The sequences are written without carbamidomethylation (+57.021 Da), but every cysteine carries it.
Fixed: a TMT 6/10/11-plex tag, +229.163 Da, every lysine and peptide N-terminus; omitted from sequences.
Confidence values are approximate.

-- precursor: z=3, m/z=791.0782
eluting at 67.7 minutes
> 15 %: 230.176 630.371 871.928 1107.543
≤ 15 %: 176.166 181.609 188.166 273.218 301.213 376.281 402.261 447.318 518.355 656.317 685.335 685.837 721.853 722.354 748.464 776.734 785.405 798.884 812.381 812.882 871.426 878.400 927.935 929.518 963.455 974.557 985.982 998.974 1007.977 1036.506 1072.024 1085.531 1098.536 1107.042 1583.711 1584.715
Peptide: ATIDGLENMNSPEMVAAK plus a sodium ion in place of a proton (+21.982 Da), site not determined, probability 40%
Neutral mass: 2370.213 Da
Interpreted peaks: y1+ 376.28; y2+ 447.32; y3+ 518.36; y5+ 748.46; y11++ 721.85; y14++ 871.43; b1+ 301.21; b2+ 402.26; b4+ 630.37; b7+ 929.52; y10-NH3++ 656.32; a1+ 273.22; p-NH3+++ 785.41; y11++ 13C 722.35

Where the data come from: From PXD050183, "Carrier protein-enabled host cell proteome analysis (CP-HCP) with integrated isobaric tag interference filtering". The origin of the sample is Escherichia coli. Sample conditions: strain: DH5-alpha; material: cell lysate digest; medium: LB broth. The digest was prepared with trypsin. Instrument: Orbitrap Fusion, HCD.